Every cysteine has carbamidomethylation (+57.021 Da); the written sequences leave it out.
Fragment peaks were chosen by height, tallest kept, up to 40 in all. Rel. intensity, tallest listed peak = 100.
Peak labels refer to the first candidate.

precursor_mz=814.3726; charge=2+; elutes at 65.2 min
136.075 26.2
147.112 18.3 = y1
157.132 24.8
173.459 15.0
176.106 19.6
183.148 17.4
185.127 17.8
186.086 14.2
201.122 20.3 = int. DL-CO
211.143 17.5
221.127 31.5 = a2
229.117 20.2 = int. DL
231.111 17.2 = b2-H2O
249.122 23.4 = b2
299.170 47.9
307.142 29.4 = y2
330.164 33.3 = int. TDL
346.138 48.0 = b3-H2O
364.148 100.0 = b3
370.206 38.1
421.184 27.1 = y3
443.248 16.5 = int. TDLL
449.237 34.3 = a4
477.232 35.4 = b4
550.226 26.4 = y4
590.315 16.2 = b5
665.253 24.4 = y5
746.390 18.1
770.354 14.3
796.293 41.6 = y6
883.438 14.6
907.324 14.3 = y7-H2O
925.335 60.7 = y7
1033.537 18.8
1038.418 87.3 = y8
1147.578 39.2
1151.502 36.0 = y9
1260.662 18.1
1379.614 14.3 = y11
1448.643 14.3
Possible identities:
1) FTDLLLEMDENCK (very strong)
Elemental formula: C69H110N16O25S2; Theoretical neutral mass: 1626.7269 Da; Error: +2.3 ppm; Cleavages seen: 11 of 12; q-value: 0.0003; Observed mass: 1626.731 Da

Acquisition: Experimental condition: organism: mouse gut microbiome with Escherichia coli spike-in; material: feces peptides spiked with E. coli peptides; treatment: 13C-labeled E. coli peptide spike-in; dose: 50 atom% 13C. Digestion was done with trypsin. Setup: Orbitrap Fusion, HCD.